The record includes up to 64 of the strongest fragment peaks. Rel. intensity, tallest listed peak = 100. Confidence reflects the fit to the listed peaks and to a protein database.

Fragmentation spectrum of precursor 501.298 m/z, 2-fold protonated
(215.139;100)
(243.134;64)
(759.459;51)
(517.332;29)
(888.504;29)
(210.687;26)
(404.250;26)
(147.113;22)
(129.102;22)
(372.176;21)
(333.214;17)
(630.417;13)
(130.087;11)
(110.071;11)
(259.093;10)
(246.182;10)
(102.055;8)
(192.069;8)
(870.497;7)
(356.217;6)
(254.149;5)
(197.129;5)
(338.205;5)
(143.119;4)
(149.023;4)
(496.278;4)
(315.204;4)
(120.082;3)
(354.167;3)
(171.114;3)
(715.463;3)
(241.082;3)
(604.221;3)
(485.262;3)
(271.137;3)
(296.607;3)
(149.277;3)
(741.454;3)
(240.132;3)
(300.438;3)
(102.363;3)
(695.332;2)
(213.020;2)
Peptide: IEEIIASVK, 99%
Mods: none
Formula: C45H80N10O15
Calculated monoisotopic mass: 1000.5805 Da
Observed mass: 1000.581 Da
Specificity: one end was not made by the enzyme
Fragment matches: {"y1": 147.113, "y2": 246.182, "y3": 333.214, "y4": 404.250, "y5": 517.332, "y6": 630.417, "y7": 759.459, "y8": 888.504, "b2": 243.134, "b3": 372.176, "b4": 485.262, "y1-H2O": 129.102, "y1-NH3": 130.087, "y3-H2O": 315.204, "y7-H2O": 741.454, "y8-H2O": 870.497, "b3-H2O": 354.167, "a2": 215.139, "int. EE-H2O": 241.082, "int. EE": 259.093, "int. EII-H2O": 338.205, "int. EII": 356.217, "immonium E": 102.055}

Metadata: Derived from Bacillus subtilis subsp. subtilis str. 168. Enzyme: trypsin. Instrument = Q Exactive.